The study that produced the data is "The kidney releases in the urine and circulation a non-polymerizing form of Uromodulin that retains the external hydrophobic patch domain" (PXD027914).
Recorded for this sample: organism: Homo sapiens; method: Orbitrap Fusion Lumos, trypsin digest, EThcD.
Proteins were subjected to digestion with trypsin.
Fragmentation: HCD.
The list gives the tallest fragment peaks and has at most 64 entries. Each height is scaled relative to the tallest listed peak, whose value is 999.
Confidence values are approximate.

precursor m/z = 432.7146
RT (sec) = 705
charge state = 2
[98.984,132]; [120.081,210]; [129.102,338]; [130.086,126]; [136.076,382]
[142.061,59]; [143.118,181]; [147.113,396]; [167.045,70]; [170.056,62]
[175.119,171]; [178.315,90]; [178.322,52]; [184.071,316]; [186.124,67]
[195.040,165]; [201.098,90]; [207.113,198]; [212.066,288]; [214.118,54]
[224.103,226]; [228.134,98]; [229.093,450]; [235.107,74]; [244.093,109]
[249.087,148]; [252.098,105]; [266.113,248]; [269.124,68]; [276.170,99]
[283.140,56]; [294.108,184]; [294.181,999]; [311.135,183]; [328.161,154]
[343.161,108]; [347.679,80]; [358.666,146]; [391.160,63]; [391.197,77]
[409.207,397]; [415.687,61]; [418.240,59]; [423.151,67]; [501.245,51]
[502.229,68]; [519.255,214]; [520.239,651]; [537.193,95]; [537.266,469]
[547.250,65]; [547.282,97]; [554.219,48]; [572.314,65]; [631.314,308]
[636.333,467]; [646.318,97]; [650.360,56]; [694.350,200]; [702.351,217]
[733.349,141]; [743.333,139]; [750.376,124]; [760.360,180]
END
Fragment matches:
y1	147.113
y2	294.181
y3	409.207
y4	537.266
y5	636.333
y6	750.376
b2	229.093
b3	328.161
y1-H2O	129.102
y1-NH3	130.086
y2-H2O	276.170
y3-H2O	391.197
y4-H2O	519.255
y4-NH3	520.239
y6-NH3	733.349
b2-NH3	212.066
b3-NH3	311.135
b5-NH3	554.219
a2	201.098
internal NV-CO	186.124
internal NV	214.118
internal VQ	228.134
internal QD	244.093
internal VQD	343.161
internal QDF	391.160
immonium F	120.081
Proposed sequence: NNVQDFK 0.99
Calculated mass: 863.4137 Da | Precursor error: +1.1 ppm | Explained intensity: 56% | Bond coverage: 6 of 6 | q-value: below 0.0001 | Observed mass: 863.415 Da